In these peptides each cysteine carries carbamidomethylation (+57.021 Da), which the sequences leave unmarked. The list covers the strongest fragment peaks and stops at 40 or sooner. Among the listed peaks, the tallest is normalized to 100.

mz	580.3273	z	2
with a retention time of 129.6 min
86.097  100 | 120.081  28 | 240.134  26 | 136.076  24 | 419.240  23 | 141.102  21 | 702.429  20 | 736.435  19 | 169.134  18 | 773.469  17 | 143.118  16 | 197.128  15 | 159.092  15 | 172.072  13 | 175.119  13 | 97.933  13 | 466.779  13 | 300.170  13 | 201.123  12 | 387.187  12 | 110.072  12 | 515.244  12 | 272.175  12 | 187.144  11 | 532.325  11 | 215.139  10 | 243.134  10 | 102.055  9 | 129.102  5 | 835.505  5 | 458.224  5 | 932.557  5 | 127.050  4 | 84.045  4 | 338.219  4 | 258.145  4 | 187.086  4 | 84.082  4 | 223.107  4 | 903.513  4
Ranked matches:
1) [Carbamyl]-TLEAGLIPFR, probability 0.90
PTMs: carbamylation on the N-terminus
Elemental formula: C53H86N14O15
Calculated monoisotopic mass: 1158.6397 Da
Precursor mass error: +0.3 ppm
Explained intensity: 53%
From protein: Uncharacterized protein (NEMVEDRAFT_v1g247512, A7SUN8)
Location: 228-237
Protein's organism: Nematostella vectensis
Observed mass: 1158.640 Da
Peak identities:
86.097  100 = immonium L/I | 120.081  28 = immonium F | 240.134  26 = b2-H2O | 136.076  24 = unknown | 419.240  23 = y3 | 141.102  21 = unknown | 702.429  20 = y6 | 736.435  19 = unknown | 169.134  18 = unknown | 773.469  17 = y7 | 143.118  16 = unknown | 197.128  15 = unknown | 159.092  15 = unknown | 172.072  13 = unknown | 175.119  13 = y1 | 97.933  13 = unknown | 466.779  13 = unknown | 300.170  13 = unknown | 201.123  12 = unknown | 387.187  12 = b3 | 110.072  12 = unknown | 515.244  12 = b5 | 272.175  12 = unknown | 187.144  11 = unknown | 532.325  11 = y4 | 215.139  10 = int(LE-CO) | 243.134  10 = int(LE) | 102.055  9 = immonium E | 129.102  5 = unknown | 835.505  5 = unknown | 458.224  5 = b4 | 932.557  5 = unknown | 127.050  4 = unknown | 84.045  4 = immonium E-H2O | 338.219  4 = unknown | 258.145  4 = b2 | 187.086  4 = unknown | 84.082  4 = unknown | 223.107  4 = unknown | 903.513  4 = unknown

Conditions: The analysed material came from Nematostella vectensis. For digestion, trypsin was used. Instrument: Q Exactive; fragmentation: HCD.